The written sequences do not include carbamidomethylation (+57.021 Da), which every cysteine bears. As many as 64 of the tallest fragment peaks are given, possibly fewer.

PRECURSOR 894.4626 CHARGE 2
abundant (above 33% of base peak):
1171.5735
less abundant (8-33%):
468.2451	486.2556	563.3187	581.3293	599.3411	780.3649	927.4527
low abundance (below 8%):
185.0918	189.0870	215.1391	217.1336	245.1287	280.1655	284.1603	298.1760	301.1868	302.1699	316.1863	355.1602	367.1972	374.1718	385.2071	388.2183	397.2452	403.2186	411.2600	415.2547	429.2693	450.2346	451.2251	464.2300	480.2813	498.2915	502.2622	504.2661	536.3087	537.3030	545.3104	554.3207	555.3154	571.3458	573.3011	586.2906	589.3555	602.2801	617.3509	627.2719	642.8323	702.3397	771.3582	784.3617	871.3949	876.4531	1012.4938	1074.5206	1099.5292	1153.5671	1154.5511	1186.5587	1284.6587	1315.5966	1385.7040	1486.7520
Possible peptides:
  STLTTLPFPGAEANSPGK, 0.99
Mods: none | Mass error: +0.3 ppm | Explained intensity: 68% | Precursor neutral mass: 1786.911 Da
Assignments:
185.09 SP internal
189.09 b2
215.14 TL internal
217.13 PF-CO internal
245.13 PF internal
284.16 b3-H2O
298.18 TLT-H2O internal
301.19 y3
302.17 b3
316.19 TLT internal
355.16 PGAE internal
385.21 b4-H2O
388.22 y4
403.22 b4
429.27 LTTL internal
464.23 y10 2+
486.26 b5-H2O
502.26 y5
504.27 b5
573.30 y6
586.29 y12 2+
589.36 a6
599.34 b6-H2O
617.35 b6
642.83 y13 2+
702.34 y7
927.45 y10
1074.52 y11
1153.57 y12-H2O
1154.55 y12-NH3
1171.57 y12
1284.66 y13
1385.70 y14
1486.75 y15

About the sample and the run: The sample: run type: standard. The fragmentation method was HCD. The peptides are synthetic standards.